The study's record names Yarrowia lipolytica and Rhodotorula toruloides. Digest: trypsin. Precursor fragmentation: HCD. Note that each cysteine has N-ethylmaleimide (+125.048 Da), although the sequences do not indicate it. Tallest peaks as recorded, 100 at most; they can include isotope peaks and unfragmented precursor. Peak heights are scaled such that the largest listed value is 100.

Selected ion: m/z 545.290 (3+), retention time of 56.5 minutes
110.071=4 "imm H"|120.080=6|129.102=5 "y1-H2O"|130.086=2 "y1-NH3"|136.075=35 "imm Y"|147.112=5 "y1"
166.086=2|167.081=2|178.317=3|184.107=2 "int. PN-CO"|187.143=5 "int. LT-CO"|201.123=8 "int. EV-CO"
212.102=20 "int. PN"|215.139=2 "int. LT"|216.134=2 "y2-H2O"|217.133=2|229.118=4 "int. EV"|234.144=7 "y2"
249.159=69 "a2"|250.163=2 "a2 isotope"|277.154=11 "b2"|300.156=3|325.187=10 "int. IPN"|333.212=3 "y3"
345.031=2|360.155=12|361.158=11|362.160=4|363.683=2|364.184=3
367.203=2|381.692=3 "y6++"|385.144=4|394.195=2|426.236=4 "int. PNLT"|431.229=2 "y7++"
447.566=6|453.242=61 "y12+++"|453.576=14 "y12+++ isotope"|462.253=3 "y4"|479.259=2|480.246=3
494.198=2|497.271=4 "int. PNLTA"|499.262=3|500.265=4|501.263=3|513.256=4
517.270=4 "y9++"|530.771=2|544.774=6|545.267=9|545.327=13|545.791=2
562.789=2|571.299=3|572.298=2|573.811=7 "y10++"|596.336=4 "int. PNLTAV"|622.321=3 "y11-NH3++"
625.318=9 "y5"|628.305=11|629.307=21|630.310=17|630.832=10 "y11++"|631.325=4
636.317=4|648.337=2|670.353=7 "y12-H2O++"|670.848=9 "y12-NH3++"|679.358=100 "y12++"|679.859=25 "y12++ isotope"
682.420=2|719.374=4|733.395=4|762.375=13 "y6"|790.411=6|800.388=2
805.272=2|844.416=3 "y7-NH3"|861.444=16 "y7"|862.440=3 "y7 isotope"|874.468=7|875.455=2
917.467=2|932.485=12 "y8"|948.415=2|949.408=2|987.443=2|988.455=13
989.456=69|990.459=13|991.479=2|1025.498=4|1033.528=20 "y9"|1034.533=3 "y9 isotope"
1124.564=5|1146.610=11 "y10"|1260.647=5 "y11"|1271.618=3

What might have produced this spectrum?
YIPNLTAVHYEVSK (high)